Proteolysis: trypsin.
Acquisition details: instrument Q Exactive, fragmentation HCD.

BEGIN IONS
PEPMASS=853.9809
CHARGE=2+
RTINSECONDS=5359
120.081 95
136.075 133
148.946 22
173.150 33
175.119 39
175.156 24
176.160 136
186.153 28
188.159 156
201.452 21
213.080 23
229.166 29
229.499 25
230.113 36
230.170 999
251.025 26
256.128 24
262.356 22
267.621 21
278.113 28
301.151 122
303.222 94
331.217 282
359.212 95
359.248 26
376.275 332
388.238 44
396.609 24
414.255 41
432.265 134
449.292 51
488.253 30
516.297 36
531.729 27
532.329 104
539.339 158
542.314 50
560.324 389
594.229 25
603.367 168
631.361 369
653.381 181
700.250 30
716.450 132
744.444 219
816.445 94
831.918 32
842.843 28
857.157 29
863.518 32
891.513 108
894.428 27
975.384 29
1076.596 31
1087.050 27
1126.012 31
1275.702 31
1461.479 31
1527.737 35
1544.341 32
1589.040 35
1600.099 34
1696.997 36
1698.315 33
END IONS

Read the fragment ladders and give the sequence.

The precursor has m/z 853.9809 and charge 2+, which gives a neutral mass of 1705.947 Da.

y-ion ladder, read starting at the C-terminus, from H2O plus a proton (19.018):
y1 376.275: +357.257 = K(+229.16)
y2 539.339: +163.064 = Y
y3 653.381: +114.042 = N
y4 816.445: +163.064 = Y
y6 1076.596: +260.151 = perhaps F + L/I (order unknown)
y8 1275.702: +199.106 = perhaps A + Q (order unknown)
Last y ion to whole peptide (MH+): 431.25 = perhaps A + M, or T + T, after taking off the terminal +229.16 (order unknown)

b fragments, read from the N-terminus, starting with one proton (1.007):
b1 331.217: +330.210 = T with the terminal +229.16
b2 432.265: +101.048 = T
b3 560.324: +128.059 = Q
b4 631.361: +71.037 = A
b5 744.444: +113.083 = L/I
b6 891.513: +147.069 = F

With a calculated mass of 1705.945 Da, [TMT6plex]-TTQALFYNYK[TMT6plex] is the matched peptide. The ladders do not distinguish L from I.

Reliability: 99%
Peak identities: {"120.081": "imm. F", "136.075": "imm. Y", "230.113": "int TQ", "230.170": "tag ion", "278.113": "int YN", "301.151": "int TQA", "303.222": "a1", "331.217": "b1", "359.248": "y1-NH3", "376.275": "y1", "414.255": "b2-H2O", "432.265": "b2", "532.329": "a3", "539.339": "y2", "542.314": "b3-H2O", "560.324": "b3", "603.367": "a4", "631.361": "b4", "653.381": "y3", "716.450": "a5", "744.444": "b5", "816.445": "y4", "863.518": "a6", "891.513": "b6", "1076.596": "y6", "1275.702": "y8"}